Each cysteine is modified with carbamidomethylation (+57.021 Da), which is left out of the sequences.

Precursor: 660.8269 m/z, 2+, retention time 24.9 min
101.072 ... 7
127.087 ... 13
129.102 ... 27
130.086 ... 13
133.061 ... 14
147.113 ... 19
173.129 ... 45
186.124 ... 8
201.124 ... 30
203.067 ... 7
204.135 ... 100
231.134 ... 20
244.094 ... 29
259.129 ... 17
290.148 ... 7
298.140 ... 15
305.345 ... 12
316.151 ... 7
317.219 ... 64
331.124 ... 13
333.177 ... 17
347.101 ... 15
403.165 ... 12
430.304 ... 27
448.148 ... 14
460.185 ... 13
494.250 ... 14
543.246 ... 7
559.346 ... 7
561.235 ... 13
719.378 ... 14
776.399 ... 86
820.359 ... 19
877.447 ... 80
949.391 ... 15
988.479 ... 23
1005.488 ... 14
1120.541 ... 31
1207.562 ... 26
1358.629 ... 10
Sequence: LSDQTGCEILGK
Match confidence: 0.99
PTMs: only the fixed ones
Formula: C54H93N15O21S
Precursor error: +0.1 ppm
Neutral mass: 1319.639 Da
Annotated peaks: y1 147.113, y2 204.135, y3 317.219, y4 430.304, y5 559.346, y6 719.378, y7 776.399, y8 877.447, y10 1120.541, y11 1207.562, b2 201.124, b3 316.151, y1-H2O 129.102, y1-NH3 130.086, y2-H2O 186.124, y9-NH3 988.479, y9-H2O(2+) 494.250, b3-H2O 298.140, a2 173.129, internal SD 203.067, internal DQ 244.094, internal SDQ 331.124, internal GCE 347.101, internal CEI 403.165, internal TGCE 448.148, internal GCEI 460.185, imm(Q) 101.072

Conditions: Source organism: Verticillium dahliae JR2. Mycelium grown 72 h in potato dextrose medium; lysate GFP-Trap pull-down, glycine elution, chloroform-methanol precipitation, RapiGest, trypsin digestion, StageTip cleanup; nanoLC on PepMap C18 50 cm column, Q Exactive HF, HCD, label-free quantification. Experimental condition: strain: JR2; material: vegetative mycelium; medium: potato dextrose medium; time: 72 h growth; extract: GFP-Trap affinity pull-down eluate. Proteolytic enzyme: trypsin. Spectra were recorded on Q Exactive HF using HCD fragmentation.